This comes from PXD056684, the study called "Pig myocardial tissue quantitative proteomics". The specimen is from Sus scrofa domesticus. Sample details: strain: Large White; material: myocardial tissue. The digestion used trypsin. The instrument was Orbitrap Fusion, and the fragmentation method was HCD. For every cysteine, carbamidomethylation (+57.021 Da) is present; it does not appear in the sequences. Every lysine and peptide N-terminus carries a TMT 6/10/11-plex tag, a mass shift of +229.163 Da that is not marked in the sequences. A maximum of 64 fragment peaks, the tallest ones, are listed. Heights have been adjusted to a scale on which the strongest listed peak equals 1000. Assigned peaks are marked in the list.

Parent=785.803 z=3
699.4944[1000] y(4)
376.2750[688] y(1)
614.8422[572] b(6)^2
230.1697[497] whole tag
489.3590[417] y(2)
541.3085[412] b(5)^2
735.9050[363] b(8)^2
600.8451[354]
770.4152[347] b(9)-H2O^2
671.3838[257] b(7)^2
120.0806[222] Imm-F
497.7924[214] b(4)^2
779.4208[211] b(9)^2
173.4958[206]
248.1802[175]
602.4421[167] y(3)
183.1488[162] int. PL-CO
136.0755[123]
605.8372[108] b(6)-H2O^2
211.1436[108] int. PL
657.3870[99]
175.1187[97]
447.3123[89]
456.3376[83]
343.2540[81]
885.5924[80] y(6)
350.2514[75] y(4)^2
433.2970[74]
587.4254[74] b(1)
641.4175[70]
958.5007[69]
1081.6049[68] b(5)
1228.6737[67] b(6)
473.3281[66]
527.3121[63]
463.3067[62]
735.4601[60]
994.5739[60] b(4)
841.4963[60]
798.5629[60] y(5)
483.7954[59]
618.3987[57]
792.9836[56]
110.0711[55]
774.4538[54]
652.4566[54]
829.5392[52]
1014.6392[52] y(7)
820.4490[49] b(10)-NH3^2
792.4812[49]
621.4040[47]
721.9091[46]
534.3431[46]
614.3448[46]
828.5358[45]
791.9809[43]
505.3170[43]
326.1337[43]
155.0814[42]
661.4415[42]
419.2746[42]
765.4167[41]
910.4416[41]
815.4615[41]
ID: KMFESFIESVPLLK (prob. 0.99)
Modified residues: only the fixed ones
Formula: C103[13C]12H186N19[15N]3O27S
Calculated mass: 2354.3892 Da
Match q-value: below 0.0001
Measured neutral mass: 2354.387 Da
Order taken from the database: M2-E4